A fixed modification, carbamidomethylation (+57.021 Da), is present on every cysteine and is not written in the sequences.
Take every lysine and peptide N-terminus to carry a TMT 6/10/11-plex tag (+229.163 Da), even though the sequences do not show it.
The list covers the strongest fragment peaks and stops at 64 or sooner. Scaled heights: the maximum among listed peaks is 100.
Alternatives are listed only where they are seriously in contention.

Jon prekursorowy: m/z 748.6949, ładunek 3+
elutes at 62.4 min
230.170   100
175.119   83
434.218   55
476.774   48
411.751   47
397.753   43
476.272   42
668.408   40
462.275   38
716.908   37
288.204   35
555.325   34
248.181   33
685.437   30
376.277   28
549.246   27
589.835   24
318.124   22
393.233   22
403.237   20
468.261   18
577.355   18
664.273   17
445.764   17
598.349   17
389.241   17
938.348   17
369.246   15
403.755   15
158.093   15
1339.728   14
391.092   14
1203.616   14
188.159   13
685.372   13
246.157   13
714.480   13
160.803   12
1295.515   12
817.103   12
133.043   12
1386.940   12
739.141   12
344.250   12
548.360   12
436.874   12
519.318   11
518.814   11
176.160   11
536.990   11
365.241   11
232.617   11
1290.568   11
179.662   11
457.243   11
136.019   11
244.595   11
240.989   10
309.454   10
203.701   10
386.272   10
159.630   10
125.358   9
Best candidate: RWLHEINQNCDDVCR - secure, 99%
Modifications: only the fixed ones; Elemental formula: C90[13C]4H147N30[15N]O29S2; Mass error: +4.5 ppm; Share of listed intensity explained: 48%; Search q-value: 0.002; Source protein: Ras-related protein Rab-35 (Rab35, Q6PHN9); Neutral mass: 2243.063 Da
Peak labels: imm C(cam) 133.043, y1-NH3+ 158.093, y1+ 175.119, cleaved tag 230.170, y2-NH3+ 318.124, b1+ 386.272, internal-CDD 391.092, b4-NH3++ 403.237, b4++ 411.751, y3+ 434.218, b5++ 476.272, b5++ iso1 476.774, y4+ 549.246, b2-NH3+ 555.325, b7++ 589.835, y5+ 664.273, b3-NH3+ 668.408, b3+ 685.437, y7+ 938.348

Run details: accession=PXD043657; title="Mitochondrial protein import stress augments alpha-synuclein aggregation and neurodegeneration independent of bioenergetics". The sample was taken from Mus musculus. The sample: material: spinal cord, Triton X-100 insoluble fraction; extract: 0.5% Triton X-100 insoluble fraction. Protease for the digest: trypsin. MS instrument: Orbitrap Fusion Lumos.